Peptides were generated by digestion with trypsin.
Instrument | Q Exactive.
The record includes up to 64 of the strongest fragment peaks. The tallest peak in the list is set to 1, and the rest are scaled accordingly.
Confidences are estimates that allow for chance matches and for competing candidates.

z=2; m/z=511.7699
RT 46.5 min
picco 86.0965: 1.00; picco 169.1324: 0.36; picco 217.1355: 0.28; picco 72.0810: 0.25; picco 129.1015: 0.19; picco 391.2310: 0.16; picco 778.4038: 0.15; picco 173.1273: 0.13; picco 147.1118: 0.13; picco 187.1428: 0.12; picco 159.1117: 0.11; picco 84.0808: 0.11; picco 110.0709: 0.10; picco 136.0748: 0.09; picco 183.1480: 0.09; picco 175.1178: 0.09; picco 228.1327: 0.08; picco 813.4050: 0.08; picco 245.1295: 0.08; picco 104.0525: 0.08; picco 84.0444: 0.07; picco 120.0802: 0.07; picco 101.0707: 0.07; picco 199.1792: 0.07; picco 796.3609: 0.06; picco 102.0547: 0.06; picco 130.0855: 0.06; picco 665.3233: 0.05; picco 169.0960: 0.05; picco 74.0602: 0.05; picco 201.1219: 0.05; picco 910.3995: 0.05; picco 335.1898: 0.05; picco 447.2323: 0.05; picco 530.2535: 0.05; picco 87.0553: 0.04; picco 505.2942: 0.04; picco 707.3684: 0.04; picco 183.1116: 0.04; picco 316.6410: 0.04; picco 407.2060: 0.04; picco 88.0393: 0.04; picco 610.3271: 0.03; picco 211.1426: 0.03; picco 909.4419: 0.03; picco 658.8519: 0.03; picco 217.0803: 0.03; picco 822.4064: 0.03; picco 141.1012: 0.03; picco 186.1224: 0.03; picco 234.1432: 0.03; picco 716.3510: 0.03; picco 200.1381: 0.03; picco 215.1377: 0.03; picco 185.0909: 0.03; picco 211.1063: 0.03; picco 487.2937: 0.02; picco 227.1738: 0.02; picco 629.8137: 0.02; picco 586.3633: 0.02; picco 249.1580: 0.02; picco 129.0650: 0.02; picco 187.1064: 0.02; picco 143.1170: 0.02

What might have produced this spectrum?
LMASTQPFK (0.99)

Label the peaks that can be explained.
- 86.0965: Imm-L/I
- 217.1355: a2
- 129.1015: y1-H2O
- 391.2310: y3
- 778.4038: y7
- 147.1118: y1
- 84.0808: Imm-K-NH3
- 245.1295: b2
- 104.0525: Imm-M
- 84.0444: Imm-Q-NH3
- 120.0802: Imm-F
- 101.0707: Imm-Q
- 130.0855: y1-NH3
- 74.0602: Imm-T
- 707.3684: y6
- 909.4419: y8
Probably mixed in: INMC[Carbamidomethyl]GLTSK [z=2] - b2 228.1327, y2 234.1432, y3 335.1898, y5 505.2942, y6 665.3233, y7 796.3609, y8 910.3995